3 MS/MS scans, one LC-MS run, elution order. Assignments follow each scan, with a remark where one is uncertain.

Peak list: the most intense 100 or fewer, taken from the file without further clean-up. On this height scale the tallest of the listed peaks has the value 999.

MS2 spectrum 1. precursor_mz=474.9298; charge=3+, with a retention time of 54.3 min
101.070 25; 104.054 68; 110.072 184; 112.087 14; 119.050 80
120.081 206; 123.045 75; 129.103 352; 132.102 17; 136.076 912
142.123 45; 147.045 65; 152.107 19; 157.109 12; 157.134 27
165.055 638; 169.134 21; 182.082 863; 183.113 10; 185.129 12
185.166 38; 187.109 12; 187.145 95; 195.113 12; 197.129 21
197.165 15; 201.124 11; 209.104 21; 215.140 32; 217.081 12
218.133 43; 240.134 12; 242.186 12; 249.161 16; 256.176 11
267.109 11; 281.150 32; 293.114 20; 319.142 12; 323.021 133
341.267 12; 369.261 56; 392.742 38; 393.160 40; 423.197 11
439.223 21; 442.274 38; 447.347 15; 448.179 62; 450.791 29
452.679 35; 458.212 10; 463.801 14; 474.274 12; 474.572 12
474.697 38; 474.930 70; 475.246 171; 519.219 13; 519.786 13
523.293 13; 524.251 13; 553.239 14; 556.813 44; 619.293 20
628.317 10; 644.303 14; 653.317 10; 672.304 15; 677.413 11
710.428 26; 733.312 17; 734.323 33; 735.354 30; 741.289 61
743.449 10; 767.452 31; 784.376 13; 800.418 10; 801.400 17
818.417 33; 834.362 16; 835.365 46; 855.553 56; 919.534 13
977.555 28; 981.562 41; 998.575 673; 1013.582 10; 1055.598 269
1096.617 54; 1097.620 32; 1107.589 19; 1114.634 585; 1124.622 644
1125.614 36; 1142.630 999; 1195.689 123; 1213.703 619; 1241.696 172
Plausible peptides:
1) RLRSTIGVDGSVY 0.95
Explained peaks: y1+ = 182.082; y2+ = 281.150; b7++ = 392.742; b8++ = 442.274; b9+ = 998.575; b10+ = 1055.598; b11+ = 1142.630; b12+ = 1241.696; b6-NH3+ = 710.428; b7-NH3+ = 767.452; b10-NH3++ = 519.786; b11-H2O+ = 1124.622; a11+ = 1114.634; a12+ = 1213.703; parent+++ = 474.930; int SV = 187.109; int TI-CO = 187.145; int TI-H2O = 197.129; int TI = 215.140; R-NH3 immonium = 112.087; Y immonium = 136.076

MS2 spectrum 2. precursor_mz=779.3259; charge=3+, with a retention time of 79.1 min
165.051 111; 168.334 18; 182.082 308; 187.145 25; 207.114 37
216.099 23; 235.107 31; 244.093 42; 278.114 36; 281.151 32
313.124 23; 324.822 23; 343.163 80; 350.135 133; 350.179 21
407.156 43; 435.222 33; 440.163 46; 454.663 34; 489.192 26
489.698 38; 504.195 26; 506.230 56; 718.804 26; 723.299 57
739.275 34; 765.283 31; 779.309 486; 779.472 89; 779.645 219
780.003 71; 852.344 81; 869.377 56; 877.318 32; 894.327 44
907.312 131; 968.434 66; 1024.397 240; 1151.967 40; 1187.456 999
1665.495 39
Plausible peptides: no reliable match

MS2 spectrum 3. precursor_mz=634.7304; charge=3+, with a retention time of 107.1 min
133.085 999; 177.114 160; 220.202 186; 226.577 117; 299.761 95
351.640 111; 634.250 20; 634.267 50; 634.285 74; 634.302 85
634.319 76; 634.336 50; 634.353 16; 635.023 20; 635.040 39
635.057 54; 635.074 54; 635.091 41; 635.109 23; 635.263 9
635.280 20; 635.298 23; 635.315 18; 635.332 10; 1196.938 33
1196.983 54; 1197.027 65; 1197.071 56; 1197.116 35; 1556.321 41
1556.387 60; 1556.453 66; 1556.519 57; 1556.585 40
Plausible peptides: no reliable match

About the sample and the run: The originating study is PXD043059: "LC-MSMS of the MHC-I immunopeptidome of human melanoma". The sample material stems from Homo sapiens. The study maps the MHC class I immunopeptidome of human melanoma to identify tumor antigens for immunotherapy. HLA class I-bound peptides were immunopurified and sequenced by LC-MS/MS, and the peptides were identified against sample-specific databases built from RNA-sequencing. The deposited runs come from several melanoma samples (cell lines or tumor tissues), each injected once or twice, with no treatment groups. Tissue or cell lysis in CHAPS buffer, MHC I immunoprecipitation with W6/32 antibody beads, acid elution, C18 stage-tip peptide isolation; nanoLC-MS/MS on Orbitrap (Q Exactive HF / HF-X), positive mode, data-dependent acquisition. Experimental condition: extract: MHC class I immunoprecipitated peptides. These are peptides measured without any protease digest.